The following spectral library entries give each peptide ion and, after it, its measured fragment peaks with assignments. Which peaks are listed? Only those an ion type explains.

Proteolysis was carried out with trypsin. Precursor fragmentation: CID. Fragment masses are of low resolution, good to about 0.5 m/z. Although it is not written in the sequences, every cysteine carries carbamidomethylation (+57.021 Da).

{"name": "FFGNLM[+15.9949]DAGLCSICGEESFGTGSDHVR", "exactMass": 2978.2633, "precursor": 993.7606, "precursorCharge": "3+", "peak_mz": [670.14, 689.17, 769.33, 895.24, 912.21, 949.36, 1034.47, 1070.08, 1127.40, 1200.96, 1224.41, 1314.96, 1343.10], "relInt": [23, 20, 30, 34, 21, 80, 100, 64, 69, 44, 26, 36, 72], "assignment": ["y6", "y13 2+", "y14 2+", "b16 2+", "b8", "y17 2+", "y19 2+", "y20 2+", "y21 2+", "y22 2+", "b11-H2O", "y24 2+", "y25 2+"]}
ID confidence: confident, 99%

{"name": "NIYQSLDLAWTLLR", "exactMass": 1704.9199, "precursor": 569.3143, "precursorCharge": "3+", "peak_mz": [199.99, 228.03, 288.10, 344.74, 401.14, 436.74, 474.28, 494.13, 502.11, 503.11, 509.83, 550.98, 602.66, 653.47, 658.13, 670.22, 688.16, 700.88, 709.85, 739.83, 759.10, 760.18, 766.40, 834.02, 834.99, 947.16, 1018.14, 1019.11], "relInt": [17, 17, 30, 40, 33, 6, 24, 7, 49, 19, 100, 15, 37, 61, 7, 7, 54, 52, 40, 70, 21, 7, 28, 10, 6, 7, 24, 14], "assignment": ["a2", "b2", "y2", "y5 2+", "y3", "y7 2+", "b8 2+", "y8 2+", "y4", "y4 isotope", "b9 2+", "y9 2+", "b10 2+", "b11 2+", "y11 2+", "y5-H2O", "y5", "b12-H2O 2+", "b12 2+", "y12 2+", "y6", "y6 isotope", "b13 2+", "b7", "b7 isotope", "b8", "b9", "b9 isotope"]}
ID confidence: confident, 99%

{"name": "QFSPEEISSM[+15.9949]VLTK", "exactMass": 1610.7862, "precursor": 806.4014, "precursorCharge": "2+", "peak_mz": [259.02, 276.02, 345.01, 362.96, 625.44, 668.69, 694.10, 701.08, 702.07, 781.10, 782.16, 797.39, 831.13, 894.16, 895.11, 1249.31, 1336.36, 1337.25], "relInt": [6, 12, 4, 8, 48, 18, 8, 21, 9, 59, 36, 100, 10, 18, 10, 22, 14, 8], "assignment": ["b2-NH3", "b2", "b3-H2O", "b3", "y11 2+", "y12 2+", "y6", "b6-NH3", "b6-NH3 isotope", "y7", "y7 isotope", "prec-H2O 2+", "b7", "y8", "y8 isotope", "y11", "y12", "y12 isotope"]}
ID confidence: confident, 99%